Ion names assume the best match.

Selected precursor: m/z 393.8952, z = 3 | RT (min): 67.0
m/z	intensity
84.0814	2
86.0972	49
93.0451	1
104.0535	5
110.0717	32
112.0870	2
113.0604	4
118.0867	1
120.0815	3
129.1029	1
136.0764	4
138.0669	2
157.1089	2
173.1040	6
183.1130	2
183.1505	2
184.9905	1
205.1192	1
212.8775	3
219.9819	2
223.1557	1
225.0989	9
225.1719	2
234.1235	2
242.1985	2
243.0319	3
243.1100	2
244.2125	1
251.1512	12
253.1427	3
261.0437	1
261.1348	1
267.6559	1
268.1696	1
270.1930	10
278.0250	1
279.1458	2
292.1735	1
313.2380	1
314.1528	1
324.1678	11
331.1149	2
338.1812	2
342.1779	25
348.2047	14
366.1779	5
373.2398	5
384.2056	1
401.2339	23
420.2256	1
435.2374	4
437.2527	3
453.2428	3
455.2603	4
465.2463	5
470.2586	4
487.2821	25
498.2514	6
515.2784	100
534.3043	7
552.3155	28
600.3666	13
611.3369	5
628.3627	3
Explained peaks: 515.2784 b4 | 86.0972 immonium L/I | 110.0717 immonium H | 552.3155 y5 | 342.1779 y3 | 487.2821 a4 | 401.2339 b3 | 348.2047 PLH internal | 600.3666 a5 | 251.1512 LH internal | 324.1678 y3-18 | 270.1930 b2 | 225.0989 HS internal | 534.3043 y5-18 | 498.2514 b4-17 | 373.2398 a3 | 611.3369 b5-17 | 104.0535 immonium M | 455.2603 y4 | 435.2374 PLHS internal | 628.3627 b5 | 437.2527 y4-18 | 242.1985 a2 | 338.1812 LHS internal | 112.0870 immonium R-17 | 205.1192 y2 | 384.2056 b3-17 | 223.1557 LH-28 internal | 118.0867 y1 | 267.6559 y5-18(2+)
Suggested sequence: RLMNLPLHSV
Certainty: firm, 99%
Monoisotopic mass: 1178.6594 Da | Precursor error: +3.7 ppm | Share of listed intensity explained: 83% | Bond coverage: 8 of 9 | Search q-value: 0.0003 | Protein: Protein Niban 1 (NIBAN1, Q9BZQ8) | Taxon: Homo sapiens | Neutral mass: 1178.664 Da | Order not shown by the fragments: R1-L2

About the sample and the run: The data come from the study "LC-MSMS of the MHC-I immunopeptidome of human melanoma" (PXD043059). The analysed material came from Homo sapiens. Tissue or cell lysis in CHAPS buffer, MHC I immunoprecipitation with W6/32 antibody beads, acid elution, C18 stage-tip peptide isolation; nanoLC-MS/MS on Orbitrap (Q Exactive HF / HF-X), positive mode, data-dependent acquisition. Conditions of this sample: extract: MHC class I immunoprecipitated peptides. Keep in mind that nobody digested this sample with a protease before measuring it.